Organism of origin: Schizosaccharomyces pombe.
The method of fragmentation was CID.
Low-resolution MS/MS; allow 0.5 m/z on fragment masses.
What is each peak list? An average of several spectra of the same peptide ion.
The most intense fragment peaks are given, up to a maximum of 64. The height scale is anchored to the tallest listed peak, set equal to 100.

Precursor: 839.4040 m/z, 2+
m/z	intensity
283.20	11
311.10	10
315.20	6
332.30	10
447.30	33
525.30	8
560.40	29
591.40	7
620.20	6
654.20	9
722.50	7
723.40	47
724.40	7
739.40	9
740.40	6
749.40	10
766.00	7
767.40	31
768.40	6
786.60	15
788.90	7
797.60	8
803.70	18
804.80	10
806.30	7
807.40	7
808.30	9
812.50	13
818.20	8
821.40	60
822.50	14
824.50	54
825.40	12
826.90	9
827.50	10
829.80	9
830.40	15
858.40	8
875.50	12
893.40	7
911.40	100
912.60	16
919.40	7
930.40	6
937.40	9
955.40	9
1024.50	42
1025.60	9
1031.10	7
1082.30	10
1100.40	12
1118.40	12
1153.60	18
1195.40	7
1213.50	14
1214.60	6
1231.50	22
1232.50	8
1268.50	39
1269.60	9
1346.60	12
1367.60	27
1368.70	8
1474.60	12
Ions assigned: [(332.30, "y3"), (447.30, "y4"), (560.40, "y5"), (723.40, "y6"), (824.50, "y7"), (911.40, "y8"), (1024.50, "y9"), (1153.60, "y10"), (1268.50, "y11"), (1367.60, "y12"), (311.10, "b2"), (525.30, "b4"), (654.20, "b5"), (767.40, "b6"), (955.40, "b8"), (1118.40, "b9"), (1231.50, "b10"), (1346.60, "b11"), (1474.60, "b12"), (315.20, "y3-NH3"), (806.30, "y7-H2O"), (893.40, "y8-H2O"), (749.40, "b6-H2O"), (937.40, "b8-H2O"), (1100.40, "b9-H2O"), (1213.50, "b10-H2O"), (283.20, "a2"), (739.40, "a6"), (830.40, "prec-H2O++"), (724.40, "y6 M+1"), (768.40, "b6 M+1"), (825.40, "y7 M+1"), (912.60, "y8 M+1"), (1025.60, "y9 M+1"), (1214.60, "b10-H2O M+1"), (1232.50, "b10 M+1"), (1269.60, "y11 M+1"), (1368.70, "y12 M+1")]
Peptide candidates:
1) YFVDELSTYIDQGK, probability 99%
PTMs: none | Calculated monoisotopic mass: 1676.7934 Da | Matched intensity: 71% | From protein: FACT complex subunit spt16 (spt16, O94267) | Protein's organism: Schizosaccharomyces pombe